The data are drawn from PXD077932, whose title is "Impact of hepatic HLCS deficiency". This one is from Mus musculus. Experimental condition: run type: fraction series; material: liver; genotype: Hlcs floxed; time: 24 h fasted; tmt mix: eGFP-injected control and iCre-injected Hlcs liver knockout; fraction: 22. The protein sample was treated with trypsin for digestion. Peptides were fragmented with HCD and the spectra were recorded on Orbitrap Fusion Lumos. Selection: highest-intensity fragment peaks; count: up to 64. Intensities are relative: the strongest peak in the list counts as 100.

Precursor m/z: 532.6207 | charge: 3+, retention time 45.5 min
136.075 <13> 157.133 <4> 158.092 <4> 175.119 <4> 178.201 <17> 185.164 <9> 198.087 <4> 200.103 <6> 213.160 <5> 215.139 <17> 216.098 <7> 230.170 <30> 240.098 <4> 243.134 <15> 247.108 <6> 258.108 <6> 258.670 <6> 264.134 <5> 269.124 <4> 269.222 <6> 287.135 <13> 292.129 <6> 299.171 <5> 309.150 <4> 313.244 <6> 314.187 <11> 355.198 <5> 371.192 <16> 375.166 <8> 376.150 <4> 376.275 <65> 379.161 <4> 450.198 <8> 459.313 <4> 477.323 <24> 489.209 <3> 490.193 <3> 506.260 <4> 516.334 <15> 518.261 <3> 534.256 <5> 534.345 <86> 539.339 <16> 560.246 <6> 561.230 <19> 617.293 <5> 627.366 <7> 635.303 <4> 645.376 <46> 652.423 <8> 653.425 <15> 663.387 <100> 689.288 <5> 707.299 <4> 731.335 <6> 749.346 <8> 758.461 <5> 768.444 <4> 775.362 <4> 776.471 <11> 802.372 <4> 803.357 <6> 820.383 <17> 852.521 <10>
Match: LEQYTNAIEGTK[TMT6plex] [99%]
Calculated monoisotopic mass: 1594.8405 Da; Precursor error: -0.2 ppm; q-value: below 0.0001; Protein match: Caldesmon 1 (Cald1, E9QA15); Protein positions: 654-665; Species: Mus musculus; Residues whose order the peaks leave open: L1-E2
Peak labels: 136.075: imm. Y, 198.087: int. TN-H2O, 215.139: a2, 216.098: int. TN, 230.170: whole tag, 240.098: int. EQ-H2O, 243.134: b2, 258.108: int. EQ, 258.670: y3-H2O^2, 264.134: int. QY-CO, 269.124: int. TNA-H2O, 287.135: int. TNA, 292.129: int. QY, 299.171: int. NAI, 371.192: b3, 376.275: y1, 379.161: int. YTN, 450.198: int. YTNA, 459.313: y2-H2O, 477.323: y2, 506.260: a4, 516.334: y3-H2O, 534.256: b4, 534.345: y3, 617.293: b5-H2O, 635.303: b5, 645.376: y4-H2O, 663.387: y4, 731.335: b6-H2O, 749.346: b6, 758.461: y5-H2O, 776.471: y5, 802.372: b7-H2O, 803.357: b7-NH3, 820.383: b7